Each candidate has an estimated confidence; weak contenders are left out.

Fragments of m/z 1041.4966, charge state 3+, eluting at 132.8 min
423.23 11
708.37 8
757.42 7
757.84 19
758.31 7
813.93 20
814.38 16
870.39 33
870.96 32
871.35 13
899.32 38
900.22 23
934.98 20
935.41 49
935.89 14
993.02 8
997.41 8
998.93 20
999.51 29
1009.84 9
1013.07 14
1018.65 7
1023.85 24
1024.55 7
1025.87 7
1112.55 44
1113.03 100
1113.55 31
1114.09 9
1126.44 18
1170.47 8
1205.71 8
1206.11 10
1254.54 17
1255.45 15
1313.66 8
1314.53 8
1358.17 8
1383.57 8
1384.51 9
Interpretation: [TMTpro]-FLNEHPGGEEVLLEQAGVDASESFED (90%)
Elemental formula: C130[13C]7H205N31[15N]2O50
Monoisotopic mass: 3121.4689 Da
Precursor mass error: -0.3 ppm
Intensity explained: 54%
From protein: Cytochrome b5 type B (CYB5B, O43169)
Species: Homo sapiens
Observed mass: 3121.468 Da
Fragment ions: b11^2 = 757.84, b12^2 = 813.93, b13^2 = 870.39, y8 = 899.32, y8 isotope = 900.22, b14^2 = 935.41, b15^2 = 999.51, b6-H2O = 1024.55, b18^2 = 1113.03, y11 = 1126.44, b19^2 = 1170.47, b20^2 = 1206.11, y12 = 1254.54, y12 isotope = 1255.45, b22^2 = 1313.66, y13 = 1383.57

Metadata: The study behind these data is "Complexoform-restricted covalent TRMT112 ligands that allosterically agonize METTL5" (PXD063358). Source species: Homo sapiens. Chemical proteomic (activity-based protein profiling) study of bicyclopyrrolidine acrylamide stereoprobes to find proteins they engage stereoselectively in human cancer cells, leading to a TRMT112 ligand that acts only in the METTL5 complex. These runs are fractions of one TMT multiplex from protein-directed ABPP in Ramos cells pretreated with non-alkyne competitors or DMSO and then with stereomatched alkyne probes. Recorded for this sample: strain: Ramos; material: cells; extract: streptavidin enrichment of probe-labelled proteins (protein-directed ABPP); method: TMT multiplex, MS3, Orbitrap; multiplexed conditions: DMSO or competitors FWG-1A, FWG-1B, FWG-2A, FWG-2B (50 µM, 3 h) followed by alkyne probes FWG-3A, FWG-3B, FWG-4A, FWG-4B (10 µM, 1 h); fraction: 04. Digestion: trypsin. Precursor fragmentation: CID. The fragment scans are low resolution (about ±0.5 m/z).